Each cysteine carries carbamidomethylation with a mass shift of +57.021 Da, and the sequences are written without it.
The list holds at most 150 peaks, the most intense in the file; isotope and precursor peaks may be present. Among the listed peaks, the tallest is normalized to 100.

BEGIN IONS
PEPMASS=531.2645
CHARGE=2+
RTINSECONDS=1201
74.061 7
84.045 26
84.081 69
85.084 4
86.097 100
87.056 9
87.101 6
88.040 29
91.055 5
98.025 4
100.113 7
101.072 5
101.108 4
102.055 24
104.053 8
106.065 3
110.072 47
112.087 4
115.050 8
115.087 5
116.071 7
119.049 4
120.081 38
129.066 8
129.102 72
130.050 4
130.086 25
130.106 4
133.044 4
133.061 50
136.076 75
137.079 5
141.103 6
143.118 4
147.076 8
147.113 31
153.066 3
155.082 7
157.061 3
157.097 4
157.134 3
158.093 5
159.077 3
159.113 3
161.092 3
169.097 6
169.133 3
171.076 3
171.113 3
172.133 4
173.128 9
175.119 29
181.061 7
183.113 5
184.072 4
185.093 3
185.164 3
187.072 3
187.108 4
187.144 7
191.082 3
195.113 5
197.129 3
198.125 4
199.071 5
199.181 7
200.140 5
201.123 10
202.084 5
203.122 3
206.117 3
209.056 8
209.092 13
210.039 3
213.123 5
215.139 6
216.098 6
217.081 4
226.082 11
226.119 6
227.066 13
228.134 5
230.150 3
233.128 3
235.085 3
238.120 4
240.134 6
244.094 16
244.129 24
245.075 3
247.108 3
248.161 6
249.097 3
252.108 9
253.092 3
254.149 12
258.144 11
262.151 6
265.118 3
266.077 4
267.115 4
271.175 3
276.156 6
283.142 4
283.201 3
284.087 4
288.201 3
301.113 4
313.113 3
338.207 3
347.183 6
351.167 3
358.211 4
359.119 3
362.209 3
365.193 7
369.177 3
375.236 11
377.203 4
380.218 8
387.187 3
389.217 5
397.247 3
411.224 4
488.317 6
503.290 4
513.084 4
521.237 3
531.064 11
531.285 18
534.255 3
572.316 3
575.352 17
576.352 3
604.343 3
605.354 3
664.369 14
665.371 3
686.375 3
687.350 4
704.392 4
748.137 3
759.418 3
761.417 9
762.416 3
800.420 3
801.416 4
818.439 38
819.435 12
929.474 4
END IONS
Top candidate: DQGGESLSLR 0.99
Modified residues: none | Mass error: -0.4 ppm | Intensity explained: 30% | Backbone bonds with an ion: 8 of 9 | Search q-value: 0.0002 | Source protein: histidine--tRNA ligase (PF3D7_1445100, Q8IL22) | Protein positions: 659-668 | Precursor neutral mass: 1060.514 Da
What each peak is:
imm(L/I) 86.097
y8 818.439
a1 88.040
y1 175.119
imm(E-H2O) 84.045
imm(E) 102.055
y5 575.352
b2 244.094
b2-NH3 227.066
y8 iso1 819.435
y3 375.236
b2-H2O 226.082
y7 761.417
a2 216.098
y4 488.317
imm(L/I) iso1 87.101
imm(Q) 101.072
y1-NH3 158.093
y9-NH3 929.474
y3-NH3 358.211
imm(R-NH3) 112.087
y6 704.392
b3 301.113
y8-NH3 801.416
b3-NH3 284.087
y7 iso1 762.416
y5 iso1 576.352
y8-H2O 800.420
internal GESL 387.187
y2-NH3 271.175
y6-H2O 686.375
y2 288.201

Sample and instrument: organism=Plasmodium falciparum 3D7. Sample conditions: genotype: episomal PfRbx1-myc expression; treatment: Myc-Trap immunoprecipitation; extract: anti-Myc immunoprecipitate eluate. Proteolysis was carried out with trypsin. The mass spectrometer used was Q Exactive HF, with HCD as the fragmentation method.